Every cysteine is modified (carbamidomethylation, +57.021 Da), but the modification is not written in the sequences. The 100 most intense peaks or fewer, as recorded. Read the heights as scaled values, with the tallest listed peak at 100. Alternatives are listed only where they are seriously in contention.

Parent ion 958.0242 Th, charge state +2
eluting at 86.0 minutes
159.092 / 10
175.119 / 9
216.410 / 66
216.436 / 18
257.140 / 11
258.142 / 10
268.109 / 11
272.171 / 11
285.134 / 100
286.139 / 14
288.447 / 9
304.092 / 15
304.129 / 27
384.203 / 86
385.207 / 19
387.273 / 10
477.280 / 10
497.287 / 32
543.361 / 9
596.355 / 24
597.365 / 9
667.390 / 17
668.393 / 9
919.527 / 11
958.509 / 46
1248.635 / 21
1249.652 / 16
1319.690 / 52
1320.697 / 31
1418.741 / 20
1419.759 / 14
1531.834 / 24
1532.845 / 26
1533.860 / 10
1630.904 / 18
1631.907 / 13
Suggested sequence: FHVLVASQDFVEGVLVR
P(correct): 0.99
Other contenders: n/a
Elemental formula: C89H139N23O24; Bond coverage: 8 of 16; Protein's organism: Bos taurus; Order taken from the database: F1-H2, S7-E12, G13-V14, L15-V16
Assignments: y1 = 175.119 | a2 = 257.140 | b2 = 285.134 | int(VEG) = 286.139 | b3 = 384.203 | int(VEGV) = 385.207 | y3 = 387.273 | b4 = 497.287 | y5 = 543.361 | b5 = 596.355 | b6 = 667.390 | b6 iso1 = 668.393 | y11 = 1248.635 | y12 = 1319.690 | y12 iso1 = 1320.697 | y13 = 1418.741 | y14 = 1531.834 | y14 iso1 = 1532.845 | y14 iso2 = 1533.860 | y15 = 1630.904 | y15 iso1 = 1631.907

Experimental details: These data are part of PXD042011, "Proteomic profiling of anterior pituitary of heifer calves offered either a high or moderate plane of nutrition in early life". Biological source: Bos taurus. Frozen pituitary tissue was bead-homogenised and the protein extracted, then digested with the PreOmics iST kit. Label-free LC-MS/MS used an M-Class UPLC coupled to a Q Exactive HF-X in random order. Proteins were quantified with MaxQuant. Recorded for this sample: material: anterior pituitary; time: 21 weeks of age. Digestion protease: trypsin. For these spectra the fragmentation method was HCD.